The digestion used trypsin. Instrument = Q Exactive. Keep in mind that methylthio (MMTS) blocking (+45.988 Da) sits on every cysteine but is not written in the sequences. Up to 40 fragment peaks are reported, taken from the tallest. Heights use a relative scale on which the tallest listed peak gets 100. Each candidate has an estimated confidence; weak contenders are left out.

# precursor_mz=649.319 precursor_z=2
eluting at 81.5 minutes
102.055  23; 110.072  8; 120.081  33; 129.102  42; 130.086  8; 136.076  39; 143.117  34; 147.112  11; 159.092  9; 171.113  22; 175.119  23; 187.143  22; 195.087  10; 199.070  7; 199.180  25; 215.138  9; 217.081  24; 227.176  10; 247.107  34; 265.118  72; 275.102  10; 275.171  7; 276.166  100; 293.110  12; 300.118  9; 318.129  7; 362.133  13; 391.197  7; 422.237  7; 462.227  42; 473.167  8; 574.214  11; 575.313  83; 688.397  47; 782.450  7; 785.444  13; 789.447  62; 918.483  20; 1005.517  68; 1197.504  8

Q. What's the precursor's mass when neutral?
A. From (m/z − 1.00728) × 2 we get 1296.623 Da.

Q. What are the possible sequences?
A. EYSETILADTR
Est. probability: 0.99

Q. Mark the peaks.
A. 276.166 is y2 | 575.313 is y5 | 265.118 is a2 | 1005.517 is y9 | 789.447 is y7 | 688.397 is y6 | 462.227 is y4 | 136.076 is Imm-Y | 199.180 is IL-CO internal | 217.081 is SE internal | 175.119 is y1 | 102.055 is a1 | 187.143 is TI-CO internal | 918.483 is y8 | 362.133 is b3-H2O | 293.110 is b2 | 275.102 is b2-H2O | 227.176 is IL internal | 300.118 is SET-H2O internal | 215.138 is TI internal | 318.129 is SET internal | 391.197 is y3 | 199.070 is SE-H2O internal